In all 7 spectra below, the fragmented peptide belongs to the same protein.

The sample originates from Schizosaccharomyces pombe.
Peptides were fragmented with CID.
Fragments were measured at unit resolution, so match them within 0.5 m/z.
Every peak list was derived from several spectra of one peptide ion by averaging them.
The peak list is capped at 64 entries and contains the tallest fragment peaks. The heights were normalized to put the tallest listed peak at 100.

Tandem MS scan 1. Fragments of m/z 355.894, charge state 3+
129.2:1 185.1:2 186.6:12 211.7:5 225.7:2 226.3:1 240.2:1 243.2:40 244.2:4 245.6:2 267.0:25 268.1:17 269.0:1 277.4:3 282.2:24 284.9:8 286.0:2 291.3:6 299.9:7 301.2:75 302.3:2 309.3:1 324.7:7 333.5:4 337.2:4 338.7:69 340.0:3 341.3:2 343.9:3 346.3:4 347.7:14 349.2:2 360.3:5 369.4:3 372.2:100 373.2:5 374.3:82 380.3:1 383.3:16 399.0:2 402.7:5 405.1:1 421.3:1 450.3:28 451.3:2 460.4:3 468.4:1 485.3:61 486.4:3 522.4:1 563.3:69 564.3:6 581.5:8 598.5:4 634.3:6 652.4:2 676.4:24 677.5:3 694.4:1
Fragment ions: {"y4++": 186.6, "y5++": 243.2, "b5-H2O++": 282.2, "y6++": 299.9, "y3+": 301.2, "b3-H2O+": 337.2, "b6-H2O++": 338.7, "b6++": 347.7, "y4+": 372.2, "y4+ isotope": 373.2, "b7-H2O++": 374.3, "b7++": 383.3, "b4-H2O+": 450.3, "b4-H2O+ isotope": 451.3, "y5+": 485.3, "y5+ isotope": 486.4, "b5+": 581.5, "y6+": 598.5, "b6-H2O+": 676.4, "b6-H2O+ isotope": 677.5}
Candidates:
  EKPILLAGPK (prob. 99%)

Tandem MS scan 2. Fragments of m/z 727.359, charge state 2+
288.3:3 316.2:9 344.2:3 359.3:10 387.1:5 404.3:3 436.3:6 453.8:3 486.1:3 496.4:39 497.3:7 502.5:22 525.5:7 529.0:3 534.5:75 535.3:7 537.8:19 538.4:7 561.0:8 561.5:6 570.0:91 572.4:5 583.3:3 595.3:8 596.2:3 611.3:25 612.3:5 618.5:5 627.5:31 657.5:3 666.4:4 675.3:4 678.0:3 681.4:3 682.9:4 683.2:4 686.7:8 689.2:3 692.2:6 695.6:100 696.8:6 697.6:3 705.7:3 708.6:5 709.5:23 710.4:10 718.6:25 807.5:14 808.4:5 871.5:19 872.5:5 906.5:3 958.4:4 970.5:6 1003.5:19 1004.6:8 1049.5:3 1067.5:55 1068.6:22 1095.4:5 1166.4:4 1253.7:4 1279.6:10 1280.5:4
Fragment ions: {"y2+": 288.3, "b3+": 316.2, "y3+": 359.3, "b4+": 387.1, "y7++": 436.3, "y4+": 496.4, "y4+ isotope": 497.3, "y9++": 534.5, "y10++": 570.0, "b6+": 583.3, "y5+": 611.3, "y5+ isotope": 612.3, "y11++": 627.5, "precursor-H2O++": 718.6, "y7+": 871.5, "y7+ isotope": 872.5, "b9+": 958.4, "y8+": 970.5, "y9+": 1067.5, "y9+ isotope": 1068.6, "b10+": 1095.4, "y11+": 1253.7, "b12+": 1279.6, "b12+ isotope": 1280.5}
Candidates:
  AEDAPVM[+15.9949]IDHAIR (prob. 99%)

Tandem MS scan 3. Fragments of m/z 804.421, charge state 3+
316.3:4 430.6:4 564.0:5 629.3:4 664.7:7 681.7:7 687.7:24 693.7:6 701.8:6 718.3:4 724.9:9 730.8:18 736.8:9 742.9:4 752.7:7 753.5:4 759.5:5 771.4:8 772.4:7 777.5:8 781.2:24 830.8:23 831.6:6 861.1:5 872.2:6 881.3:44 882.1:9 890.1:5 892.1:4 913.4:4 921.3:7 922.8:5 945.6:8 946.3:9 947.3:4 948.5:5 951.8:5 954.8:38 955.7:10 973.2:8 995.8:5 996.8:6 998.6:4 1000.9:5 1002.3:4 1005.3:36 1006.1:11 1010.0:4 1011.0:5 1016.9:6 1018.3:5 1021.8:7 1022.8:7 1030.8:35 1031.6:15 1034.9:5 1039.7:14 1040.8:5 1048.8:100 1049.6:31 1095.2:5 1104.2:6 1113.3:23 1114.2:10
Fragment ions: {"b3+": 316.3, "y7+": 771.4, "y14++": 781.2, "y15++": 830.8, "y16++": 881.3, "y17-H2O++": 945.6, "y17++": 954.8, "y18++": 1005.3, "y19++": 1048.8, "y20++": 1113.3}
Candidates:
  DAESTM[+15.9949]TVGTYLAQRLVEIGIK (prob. 99%)

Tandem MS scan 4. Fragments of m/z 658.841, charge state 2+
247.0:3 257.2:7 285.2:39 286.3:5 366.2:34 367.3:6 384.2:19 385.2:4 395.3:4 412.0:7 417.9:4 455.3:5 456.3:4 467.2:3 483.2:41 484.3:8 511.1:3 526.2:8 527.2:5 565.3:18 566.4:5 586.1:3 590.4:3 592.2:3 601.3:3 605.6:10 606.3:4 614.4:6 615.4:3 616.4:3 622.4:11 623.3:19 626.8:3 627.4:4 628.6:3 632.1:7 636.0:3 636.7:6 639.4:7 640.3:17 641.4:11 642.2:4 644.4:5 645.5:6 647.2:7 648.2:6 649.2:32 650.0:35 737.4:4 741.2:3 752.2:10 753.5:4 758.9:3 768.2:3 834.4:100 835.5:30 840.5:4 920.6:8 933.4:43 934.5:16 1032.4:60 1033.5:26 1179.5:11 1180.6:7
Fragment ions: {"a2+": 257.2, "b2+": 285.2, "b3-H2O+": 366.2, "b3-H2O+ isotope": 367.3, "b3+": 384.2, "a4+": 455.3, "y8++": 467.2, "b4+": 483.2, "b4+ isotope": 484.3, "y4+": 565.3, "y4+ isotope": 566.4, "y10++": 590.4, "precursor-H2O++": 650.0, "y6+": 737.4, "b7+": 752.2, "y7+": 834.4, "y7+ isotope": 835.5, "y8+": 933.4, "y8+ isotope": 934.5, "y9+": 1032.4, "y9+ isotope": 1033.5, "y10+": 1179.5, "y10+ isotope": 1180.6}
Candidates:
  HFVVPGDYNLR (prob. 99%)

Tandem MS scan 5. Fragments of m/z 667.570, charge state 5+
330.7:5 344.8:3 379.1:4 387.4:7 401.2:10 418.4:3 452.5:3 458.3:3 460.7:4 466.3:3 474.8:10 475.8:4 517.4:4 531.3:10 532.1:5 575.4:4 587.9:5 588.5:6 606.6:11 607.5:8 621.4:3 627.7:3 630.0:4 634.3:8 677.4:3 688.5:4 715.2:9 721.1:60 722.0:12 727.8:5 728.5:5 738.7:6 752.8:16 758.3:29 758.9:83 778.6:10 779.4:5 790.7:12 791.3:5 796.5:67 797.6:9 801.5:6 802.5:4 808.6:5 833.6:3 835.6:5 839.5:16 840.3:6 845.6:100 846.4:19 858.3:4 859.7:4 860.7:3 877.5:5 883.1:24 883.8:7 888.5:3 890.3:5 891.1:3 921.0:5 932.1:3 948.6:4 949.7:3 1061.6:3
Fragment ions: {"b3+": 379.1, "b7++": 401.2, "b4-H2O+": 458.3, "b8++": 474.8, "b9++ or y4-H2O+": 531.3, "b5+": 575.4, "b6+": 688.5, "y6+ or y18+++": 721.1, "y13++": 778.6, "y20+++": 796.5, "b7+": 801.5, "b7+ isotope": 802.5, "b14++": 808.6, "y21+++": 845.6, "y7+": 858.3, "y22+++": 883.1, "y15++": 888.5, "b8+": 948.6, "b8+ isotope": 949.7}
Candidates:
  HKLPVLIFLLNNRGYTIEIQIHDGPYNR (prob. 99%)

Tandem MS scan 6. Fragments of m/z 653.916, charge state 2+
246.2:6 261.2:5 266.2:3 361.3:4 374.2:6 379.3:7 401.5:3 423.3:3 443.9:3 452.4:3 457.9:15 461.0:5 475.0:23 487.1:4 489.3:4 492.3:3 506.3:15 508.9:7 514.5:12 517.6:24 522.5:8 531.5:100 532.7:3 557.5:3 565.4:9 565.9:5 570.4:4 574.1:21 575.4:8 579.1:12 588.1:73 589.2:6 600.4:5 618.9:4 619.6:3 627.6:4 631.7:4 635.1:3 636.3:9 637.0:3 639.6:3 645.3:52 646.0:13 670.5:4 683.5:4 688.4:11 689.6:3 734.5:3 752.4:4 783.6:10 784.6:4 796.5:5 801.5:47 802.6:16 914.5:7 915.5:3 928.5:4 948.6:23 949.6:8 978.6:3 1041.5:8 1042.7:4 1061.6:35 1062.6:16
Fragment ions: {"y2+": 246.2, "b2+": 266.2, "b3-H2O+": 361.3, "b3+": 379.3, "b8++": 475.0, "y4-NH3+": 489.3, "y4+": 506.3, "b9++": 531.5, "b5+": 575.4, "b10++": 588.1, "precursor-H2O++": 645.3, "b6-H2O+": 670.5, "b6+": 688.4, "b6+ isotope": 689.6, "b7-H2O+": 783.6, "b7+": 801.5, "b7+ isotope": 802.6, "y8+": 928.5, "b8+": 948.6, "b8+ isotope": 949.6, "y9+": 1041.5, "y9+ isotope": 1042.7, "b9+": 1061.6, "b9+ isotope": 1062.6}
Candidates:
  HKLPVLIFLLN (prob. 99%)

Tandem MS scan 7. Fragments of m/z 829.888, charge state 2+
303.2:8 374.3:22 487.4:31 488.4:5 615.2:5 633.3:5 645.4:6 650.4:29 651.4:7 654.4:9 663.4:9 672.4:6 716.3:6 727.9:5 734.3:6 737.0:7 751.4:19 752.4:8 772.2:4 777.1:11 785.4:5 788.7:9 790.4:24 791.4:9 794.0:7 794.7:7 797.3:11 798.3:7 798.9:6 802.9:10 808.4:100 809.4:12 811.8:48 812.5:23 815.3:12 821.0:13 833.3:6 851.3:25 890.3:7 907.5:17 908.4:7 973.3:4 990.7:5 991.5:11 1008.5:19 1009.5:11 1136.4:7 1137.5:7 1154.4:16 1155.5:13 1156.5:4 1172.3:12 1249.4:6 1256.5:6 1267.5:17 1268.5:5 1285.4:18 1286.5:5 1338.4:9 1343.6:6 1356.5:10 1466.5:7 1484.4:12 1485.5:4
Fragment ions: {"y2+": 303.2, "y3+": 374.3, "y4+": 487.4, "y4+ isotope": 488.4, "y5+": 650.4, "y12-H2O++": 663.4, "y12++": 672.4, "y13++": 737.0, "y6+": 751.4, "y7-H2O+": 790.4, "y7-H2O+ isotope": 791.4, "y7+": 808.4, "y7+ isotope": 809.4, "precursor-H2O++": 821.0, "b8-H2O+": 833.3, "b8+": 851.3, "y8+": 907.5, "y9-NH3+ or b10-H2O+": 991.5, "y9+": 1008.5, "y10-H2O+": 1137.5, "b11-H2O+": 1154.4, "b11+": 1172.3, "y11+": 1256.5, "b12-H2O+": 1267.5, "b12-H2O+ isotope": 1268.5, "b12+": 1285.4, "b12+ isotope": 1286.5, "b13-H2O+": 1338.4, "y12+": 1343.6, "b13+": 1356.5, "b14-H2O+": 1466.5, "b14+": 1484.4, "b14+ isotope": 1485.5}
Candidates:
  DAESTM[+15.9949]TVGTYLAQR (prob. 99%)

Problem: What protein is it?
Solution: Probable pyruvate decarboxylase Pdc101 (pdc101, Q92345).

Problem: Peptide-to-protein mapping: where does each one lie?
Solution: DAESTMTVGTYLAQR (4-18), DAESTMTVGTYLAQRLVEIGIK (4-25), HFVVPGDYNLR (27-37), AEDAPVMIDHAIR (147-159), EKPILLAGPK (216-225), HKLPVLIFLLN (462-472), HKLPVLIFLLNNRGYTIEIQIHDGPYNR (462-489).

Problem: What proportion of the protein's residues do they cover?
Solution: 15% (84 of 569 residues).